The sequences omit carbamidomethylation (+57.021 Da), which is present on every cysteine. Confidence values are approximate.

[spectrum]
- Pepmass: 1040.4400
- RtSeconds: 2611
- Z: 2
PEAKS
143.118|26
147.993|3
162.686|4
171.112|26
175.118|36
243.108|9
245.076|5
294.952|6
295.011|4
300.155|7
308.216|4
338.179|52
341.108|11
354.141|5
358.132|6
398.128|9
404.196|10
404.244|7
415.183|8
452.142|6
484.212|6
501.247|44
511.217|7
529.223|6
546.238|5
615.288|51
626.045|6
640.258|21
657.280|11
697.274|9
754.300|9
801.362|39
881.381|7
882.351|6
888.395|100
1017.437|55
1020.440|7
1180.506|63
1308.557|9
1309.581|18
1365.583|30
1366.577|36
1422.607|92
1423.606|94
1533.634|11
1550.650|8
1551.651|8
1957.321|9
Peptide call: GLEDNQGGQYESWNYYR selected as M+1, probability 0.90
Mods: none
Bonds covered: 15 of 16
Protein: DnaJ homolog subfamily C member 10 (DNAJC10, Q8IXB1)
Location: 103-119
Observed mass: 2078.865 Da (M+1 peak)
Order not fixed by the main ion series: G1-L2
Fragment ions:
m/z 143.118: a2
m/z 171.112: b2
m/z 175.118: y1
m/z 243.108: int NQ
m/z 245.076: int ED
m/z 300.155: b3
m/z 338.179: y2
m/z 358.132: int DNQ
m/z 415.183: b4
m/z 484.212: y3-NH3
m/z 501.247: y3
m/z 511.217: b5-H2O
m/z 529.223: b5
m/z 615.288: y4
m/z 640.258: b6-NH3
m/z 657.280: b6
m/z 697.274: b7-NH3
m/z 754.300: b8-NH3
m/z 801.362: y5
m/z 881.381: b9-H2O
m/z 882.351: b9-NH3
m/z 888.395: y6
m/z 1017.437: y7
m/z 1180.506: y8
m/z 1308.557: y9
m/z 1365.583: y10
m/z 1366.577: y10 iso1
m/z 1422.607: y11
m/z 1423.606: y11 iso1
m/z 1533.634: y12-NH3
m/z 1550.650: y12
m/z 1551.651: y12 iso1

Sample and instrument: The sample originates from Homo sapiens. Proteolysis: trypsin. Fragmentation type: HCD.